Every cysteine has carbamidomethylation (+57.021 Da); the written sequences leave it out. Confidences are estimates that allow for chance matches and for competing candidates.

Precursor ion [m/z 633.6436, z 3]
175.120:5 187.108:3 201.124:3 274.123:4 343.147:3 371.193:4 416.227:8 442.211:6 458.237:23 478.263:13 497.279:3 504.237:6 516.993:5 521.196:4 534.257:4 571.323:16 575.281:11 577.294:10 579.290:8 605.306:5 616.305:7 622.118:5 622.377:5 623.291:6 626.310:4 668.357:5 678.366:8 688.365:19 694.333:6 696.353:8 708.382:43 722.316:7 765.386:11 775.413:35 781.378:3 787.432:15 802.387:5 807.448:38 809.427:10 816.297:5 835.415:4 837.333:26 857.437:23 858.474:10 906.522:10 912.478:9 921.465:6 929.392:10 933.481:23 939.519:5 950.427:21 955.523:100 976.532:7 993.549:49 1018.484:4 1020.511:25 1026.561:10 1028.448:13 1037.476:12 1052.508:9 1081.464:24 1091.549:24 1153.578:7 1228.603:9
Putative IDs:
1. GQPSGPFHASPASVYPSGR (confidence 99%)
Modifications: none
Elemental formula: C84H123N25O26
Theoretical neutral mass: 1897.9071 Da
Explained intensity: 18%
Bonds covered: 9 of 18
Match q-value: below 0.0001
Protein: RNA binding motif-containing protein (BN1205_018170, B9Q655)
Neutral mass: 1897.909 Da
Order not fixed by the main ion series: G1-F7, P11-A12, P16-G18
Peaks accounted for: y10 1020.511 | y11 1091.549 | y9-H2O++ 458.237 | y9 933.481 | y7 765.386 | y12 1228.603 | y5 579.290 | y6 678.366 | y4 416.227 | internal-PSGPFH 623.291 | y1 175.120
Likely also present: LCSVVHLPADR (2+), giving b2 274.123 | y5 571.323 | b6 696.353 | y6 708.382 | y7 807.448 | y8 906.522 | y9 993.549 | y10 1153.578

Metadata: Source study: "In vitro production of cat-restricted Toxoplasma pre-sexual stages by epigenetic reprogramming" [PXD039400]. The study covers Homo sapiens and Toxoplasma gondii RH. Recorded for this sample: strain: RH AP2XII-1 mAID / AP2XI-2 mAID; material: infected human foreskin fibroblast cells; genotype: AP2XII-1 and AP2XI-2 conditional double knockdown (auxin-inducible degron); treatment: indole-3-acetic acid (AP2 depletion); time: 48 h; medium: DMEM with 10% fetal bovine serum. Cleavage enzyme: trypsin. Analysis was carried out on Q Exactive HF.